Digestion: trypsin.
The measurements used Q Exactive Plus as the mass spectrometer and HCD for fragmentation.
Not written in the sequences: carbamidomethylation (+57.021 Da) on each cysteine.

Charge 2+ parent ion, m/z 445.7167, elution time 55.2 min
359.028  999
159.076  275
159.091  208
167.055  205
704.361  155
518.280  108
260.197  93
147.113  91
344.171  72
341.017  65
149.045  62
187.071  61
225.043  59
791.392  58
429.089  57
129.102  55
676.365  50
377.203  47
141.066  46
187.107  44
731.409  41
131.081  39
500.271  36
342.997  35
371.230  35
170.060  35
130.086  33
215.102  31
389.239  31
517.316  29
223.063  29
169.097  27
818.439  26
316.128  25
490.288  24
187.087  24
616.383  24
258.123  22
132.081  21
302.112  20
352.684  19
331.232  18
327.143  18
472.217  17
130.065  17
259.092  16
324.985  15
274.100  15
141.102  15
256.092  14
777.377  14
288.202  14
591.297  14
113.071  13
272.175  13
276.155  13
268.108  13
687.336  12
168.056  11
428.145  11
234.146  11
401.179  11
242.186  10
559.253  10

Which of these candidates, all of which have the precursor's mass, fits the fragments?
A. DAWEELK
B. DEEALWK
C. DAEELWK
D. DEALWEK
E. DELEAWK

A = DAWEELK. Matching b and y ions: 7 for A, 2 for B, 4 for C, 2 for D and 1 for E.

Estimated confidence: confident, 99%
Explained peaks:
- y1-H2O, 129.10
- y1-NH3, 130.09
- y1, 147.11
- a2, 159.08
- imm(W), 159.09
- b2, 187.07
- y2-H2O, 242.19
- y2, 260.20
- y5-NH3(2+), 344.17
- y5(2+), 352.68
- y3-H2O, 371.23
- y3, 389.24
- y4-H2O, 500.27
- y4, 518.28
- y5-NH3, 687.34
- y5, 704.36